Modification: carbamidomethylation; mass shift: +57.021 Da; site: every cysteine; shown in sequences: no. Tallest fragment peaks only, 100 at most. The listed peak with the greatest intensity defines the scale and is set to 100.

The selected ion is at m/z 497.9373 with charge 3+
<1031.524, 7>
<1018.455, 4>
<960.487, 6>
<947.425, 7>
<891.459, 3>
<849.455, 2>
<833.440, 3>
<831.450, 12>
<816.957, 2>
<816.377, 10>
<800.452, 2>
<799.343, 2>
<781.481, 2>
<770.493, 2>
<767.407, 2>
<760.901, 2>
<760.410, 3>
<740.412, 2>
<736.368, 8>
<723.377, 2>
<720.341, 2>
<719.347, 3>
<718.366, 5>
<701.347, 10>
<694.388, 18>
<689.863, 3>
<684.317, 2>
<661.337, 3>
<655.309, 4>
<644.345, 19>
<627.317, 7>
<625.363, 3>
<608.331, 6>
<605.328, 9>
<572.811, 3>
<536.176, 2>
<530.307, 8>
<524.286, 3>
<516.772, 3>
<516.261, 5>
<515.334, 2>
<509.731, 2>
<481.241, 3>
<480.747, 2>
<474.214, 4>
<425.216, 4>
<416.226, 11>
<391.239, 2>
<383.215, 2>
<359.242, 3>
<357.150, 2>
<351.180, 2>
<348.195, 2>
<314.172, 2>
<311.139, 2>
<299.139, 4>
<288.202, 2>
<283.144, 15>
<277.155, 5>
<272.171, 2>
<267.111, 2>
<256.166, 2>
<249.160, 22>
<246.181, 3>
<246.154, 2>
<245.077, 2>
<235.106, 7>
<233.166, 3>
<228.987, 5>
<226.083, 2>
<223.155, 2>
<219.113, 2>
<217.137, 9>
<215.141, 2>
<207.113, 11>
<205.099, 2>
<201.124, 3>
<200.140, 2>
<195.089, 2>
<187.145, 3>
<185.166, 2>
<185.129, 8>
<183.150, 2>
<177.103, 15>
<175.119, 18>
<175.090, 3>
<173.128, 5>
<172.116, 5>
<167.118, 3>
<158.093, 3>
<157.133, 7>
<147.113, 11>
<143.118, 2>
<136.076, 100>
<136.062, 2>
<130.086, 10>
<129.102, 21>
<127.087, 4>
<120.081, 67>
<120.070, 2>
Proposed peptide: LYALAEHGLVSYR (0.99)
Mods: none
Calculated monoisotopic mass: 1490.7882 Da
Matched intensity: 36%
Bonds covered: 10 of 12
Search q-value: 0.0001
Order not shown by the fragments: G8-L9, S11-Y12
Identified fragments:
imm. Y 136.076
a2 249.160
y1 175.119
y6 694.388
y7 831.450
y7++ 416.226
y9 1031.524
y11++ 608.331
y8 960.487
y9++ 516.261
b2 277.155
y3 425.216
y10++ 572.811
y1-NH3 158.093
y12++ 689.863
y4 524.286
internal LAE 314.172
b3 348.195
internal ALA 256.166
y8++ 480.747

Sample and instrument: Sample details: organism: Metallosphaera javensis; material: whole cells; treatment: none (host monoculture). Protease used: trypsin. Run on Orbitrap Exploris 480, fragmented with HCD.